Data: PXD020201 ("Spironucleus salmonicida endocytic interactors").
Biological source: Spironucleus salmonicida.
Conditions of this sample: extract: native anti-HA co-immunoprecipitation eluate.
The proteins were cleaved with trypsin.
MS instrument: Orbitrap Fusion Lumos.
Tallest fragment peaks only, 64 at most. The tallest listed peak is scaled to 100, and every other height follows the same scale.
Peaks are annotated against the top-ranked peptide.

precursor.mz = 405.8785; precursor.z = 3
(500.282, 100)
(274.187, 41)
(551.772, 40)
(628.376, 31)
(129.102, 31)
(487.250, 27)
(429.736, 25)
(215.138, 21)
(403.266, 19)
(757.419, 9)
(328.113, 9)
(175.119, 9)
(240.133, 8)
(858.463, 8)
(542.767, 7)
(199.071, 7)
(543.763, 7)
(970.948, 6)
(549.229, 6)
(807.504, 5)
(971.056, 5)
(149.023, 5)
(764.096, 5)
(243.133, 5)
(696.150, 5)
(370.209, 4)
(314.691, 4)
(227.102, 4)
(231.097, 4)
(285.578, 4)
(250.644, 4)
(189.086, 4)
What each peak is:
  500.282 y4
  274.187 y2
  551.772 y9++
  628.376 y5
  487.250 y8++
  429.736 y7++
  215.138 a2
  757.419 y6
  175.119 y1
  858.463 y7
  542.767 y9-H2O++
  243.133 b2
  370.209 y6-H2O++
  314.691 y5++
  227.102 PE internal
  231.097 TE internal
  250.644 y4++
Peptide: IEDTEKPEVR
Probability: 0.99
Modified residues: none
Chemical formula: C51H86N14O20
Error: -0.5 ppm
Intensity explained: 73%
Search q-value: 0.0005
From protein: Elongation factor 1-gamma (SS50377_14411, V6LQ48)
Residues: 341-350
Residues whose order the peaks leave open: P7-E8